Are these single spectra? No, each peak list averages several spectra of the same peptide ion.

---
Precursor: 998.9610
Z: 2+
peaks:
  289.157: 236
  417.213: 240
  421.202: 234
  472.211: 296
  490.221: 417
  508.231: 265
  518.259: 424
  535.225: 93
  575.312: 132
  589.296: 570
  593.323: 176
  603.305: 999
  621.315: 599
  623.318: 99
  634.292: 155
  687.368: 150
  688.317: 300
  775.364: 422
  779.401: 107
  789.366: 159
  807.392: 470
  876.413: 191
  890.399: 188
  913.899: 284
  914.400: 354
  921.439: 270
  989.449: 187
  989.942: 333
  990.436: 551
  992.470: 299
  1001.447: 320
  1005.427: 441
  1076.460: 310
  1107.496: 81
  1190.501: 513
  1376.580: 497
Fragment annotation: y3 289.157 | y4 417.213 | b4 421.202 | b5-H2O 490.221 | b5 508.231 | y5 518.259 | y6 589.296 | a6 593.323 | b6-H2O 603.305 | b6 621.315 | y7 775.364 | a7 779.401 | b7 807.392 | y8 890.399 | y16(2+) 913.899 | y16(2+) 13C 914.400 | b8 921.439 | precursor-H2O(2+) 989.942 | precursor-NH3(2+) 990.436 | b9 992.470 | y9 1005.427 | y10 1076.460 | b10 1107.496 | y11 1190.501 | y12 1376.580
Putative peptide: AVYSSIWNADDWATQGGR
How sure: 99%
Molecular formula: C88H125N25O29
Order not fixed by the main ion series: A1-V2, Y3-S4, G16-R18

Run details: Organism: Zea mays. Tandem mass spectra were obtained by CID.